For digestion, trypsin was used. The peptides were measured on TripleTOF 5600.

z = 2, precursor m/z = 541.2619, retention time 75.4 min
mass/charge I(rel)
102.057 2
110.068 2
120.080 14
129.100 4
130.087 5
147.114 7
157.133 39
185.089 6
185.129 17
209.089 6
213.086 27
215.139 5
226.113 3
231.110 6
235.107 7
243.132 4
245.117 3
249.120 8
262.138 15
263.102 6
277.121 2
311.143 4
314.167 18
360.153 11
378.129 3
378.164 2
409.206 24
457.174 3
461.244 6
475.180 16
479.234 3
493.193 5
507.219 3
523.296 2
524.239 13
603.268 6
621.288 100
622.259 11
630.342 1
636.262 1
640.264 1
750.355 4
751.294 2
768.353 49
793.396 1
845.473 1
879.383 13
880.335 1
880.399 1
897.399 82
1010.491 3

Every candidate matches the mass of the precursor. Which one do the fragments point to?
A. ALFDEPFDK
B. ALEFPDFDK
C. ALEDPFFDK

The peptide is ALEFPDFDK (B). Per candidate, the matched b and y ions number 6 for A, 12 for B and 8 for C.

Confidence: high
Peak identities: 147.114 y1, 262.138 y2, 409.206 y3, 524.239 y4, 621.288 y5, 311.143 y5++, 768.353 y6, 897.399 y7, 1010.491 y8, 185.129 b2, 314.167 b3, 461.244 b4, 130.087 y1-NH3, 245.117 y2-NH3, 507.219 y4-NH3, 603.268 y5-H2O, 750.355 y6-H2O, 879.383 y7-H2O, 157.133 a2, 213.086 int(PD), 215.139 int(LE-CO), 235.107 int(DF-CO), 243.132 int(LE), 263.102 int(DF), 360.153 int(FPD), 378.129 int(DFD), 475.180 int(PDFD), 120.080 Imm-F